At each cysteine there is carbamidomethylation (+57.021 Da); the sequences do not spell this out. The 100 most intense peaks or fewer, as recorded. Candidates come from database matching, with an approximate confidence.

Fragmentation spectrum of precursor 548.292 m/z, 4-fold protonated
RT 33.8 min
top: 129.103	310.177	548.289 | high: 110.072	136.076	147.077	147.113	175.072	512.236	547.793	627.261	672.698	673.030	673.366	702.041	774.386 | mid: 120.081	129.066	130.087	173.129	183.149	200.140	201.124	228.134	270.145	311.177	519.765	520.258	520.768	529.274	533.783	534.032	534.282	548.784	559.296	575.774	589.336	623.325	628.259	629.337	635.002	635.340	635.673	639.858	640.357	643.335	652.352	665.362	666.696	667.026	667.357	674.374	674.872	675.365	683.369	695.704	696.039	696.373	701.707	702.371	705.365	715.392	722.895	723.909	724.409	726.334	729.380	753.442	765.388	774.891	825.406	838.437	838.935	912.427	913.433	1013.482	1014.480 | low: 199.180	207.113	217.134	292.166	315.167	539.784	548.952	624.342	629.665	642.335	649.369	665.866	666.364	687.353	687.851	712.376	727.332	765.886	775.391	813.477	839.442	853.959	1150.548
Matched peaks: [(147.113, "y1 +K"), (310.177, "y2 +Y"), (512.236, "y4 +SD"), (627.261, "y5 +D"), (726.334, "y6 +V"), (825.406, "y7 +V"), (912.427, "y8 +S"), (1013.482, "y9 +T"), (1150.548, "y10 +H"), (575.774, "y10++"), (774.386, "y14++"), (838.437, "y15++ +K"), (559.296, "y15+++"), (635.002, "y17+++ +NL"), (672.698, "y18+++ +L"), (701.707, "y19+++ +S"), (175.072, "b2 +SS"), (589.336, "b11++"), (639.858, "b12++ +T"), (683.369, "b13++ +S"), (129.103, "y1-H2O"), (130.087, "y1-NH3"), (292.166, "y2-H2O"), (765.388, "y14-H2O++"), (270.145, "b3-H2O"), (723.909, "b14-H2O++"), (147.077, "a2"), (548.289, "precursor++++"), (173.129, "SL-CO internal"), (200.140, "LN-CO internal"), (201.124, "SL internal"), (228.134, "LN internal"), (315.167, "SLN internal"), (110.072, "imm. H"), (136.076, "imm. Y"), (311.177, "y2 13C"), (628.259, "y5 13C"), (635.340, "y17+++ 13C"), (635.673, "y17+++ 13C2"), (640.357, "b12++ 13C"), (673.030, "y18+++ 13C"), (673.366, "y18+++ 13C2"), (702.041, "y19+++ 13C"), (702.371, "y19+++ 13C2"), (724.409, "b14-H2O++ 13C"), (727.332, "y6 13C"), (765.886, "y14-H2O++ 13C"), (774.891, "y14++ 13C"), (775.391, "y14++ 13C2"), (838.935, "y15++ 13C"), (839.442, "y15++ 13C2"), (913.433, "y8 13C"), (1014.480, "y9 13C")]
Assignment: SSLNLKGVQIHTSVVDSDYK
Probability correct: 0.99
Modified residues: none | Molecular formula: C95H156N26O33 | Monoisotopic mass: 2189.1328 Da | Bonds covered: 14 of 19 | Stretches of unproven order: N4-L5, G7-I10, S17-D18

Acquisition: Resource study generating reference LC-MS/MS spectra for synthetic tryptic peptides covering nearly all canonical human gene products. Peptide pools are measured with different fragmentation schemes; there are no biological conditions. Recorded for this sample: run type: standard. Frag. method: HCD. Material: synthetic peptides.